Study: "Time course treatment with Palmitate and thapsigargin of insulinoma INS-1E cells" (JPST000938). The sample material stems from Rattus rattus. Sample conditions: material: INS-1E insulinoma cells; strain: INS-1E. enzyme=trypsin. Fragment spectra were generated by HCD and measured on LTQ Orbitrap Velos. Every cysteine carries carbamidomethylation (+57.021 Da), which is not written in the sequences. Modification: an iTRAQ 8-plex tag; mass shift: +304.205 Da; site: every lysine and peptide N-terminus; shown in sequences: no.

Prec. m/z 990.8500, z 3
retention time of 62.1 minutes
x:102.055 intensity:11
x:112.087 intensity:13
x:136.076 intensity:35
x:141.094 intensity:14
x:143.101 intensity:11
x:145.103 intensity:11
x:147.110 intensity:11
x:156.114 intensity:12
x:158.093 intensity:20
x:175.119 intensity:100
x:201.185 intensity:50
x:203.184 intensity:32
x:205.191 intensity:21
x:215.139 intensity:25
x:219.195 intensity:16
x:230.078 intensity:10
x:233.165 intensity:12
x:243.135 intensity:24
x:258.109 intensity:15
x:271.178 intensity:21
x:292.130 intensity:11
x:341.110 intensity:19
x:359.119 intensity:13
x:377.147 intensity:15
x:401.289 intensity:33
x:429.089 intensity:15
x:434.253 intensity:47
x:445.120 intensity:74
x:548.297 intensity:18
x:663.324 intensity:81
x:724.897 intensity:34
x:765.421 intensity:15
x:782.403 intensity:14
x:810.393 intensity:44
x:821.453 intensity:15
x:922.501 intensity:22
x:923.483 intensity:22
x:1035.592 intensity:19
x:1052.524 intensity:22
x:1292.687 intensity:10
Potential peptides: {"ENDFIEIELDRQELTYQELLR": 0.99}
Formula: C124[13C]7H208N33[15N]O44 | Monoisotopic mass: 2969.5289 Da | Precursor mass error: -0.2 ppm | Explained intensity: 68% | Measured neutral mass: 2969.528 Da | Order not fixed by the main ion series: I7-L9, Q12-E13, Y16-E18
Labelled peaks: {"175.119": "y1", "663.324": "b3", "434.253": "b1", "810.393": "b4", "136.076": "imm Y", "724.897": "y11++", "401.289": "y3", "215.139": "int. LT", "243.135": "int. IE", "923.483": "b5", "1052.524": "b6", "922.501": "y7", "271.178": "y2-NH3", "158.093": "y1-NH3", "1035.592": "y8", "548.297": "b2", "821.453": "y6", "258.109": "int. QE", "377.147": "int. NDF", "782.403": "y12++", "112.087": "imm R-NH3", "102.055": "imm E", "292.130": "int. YQ", "1292.687": "y10", "230.078": "int. ND"}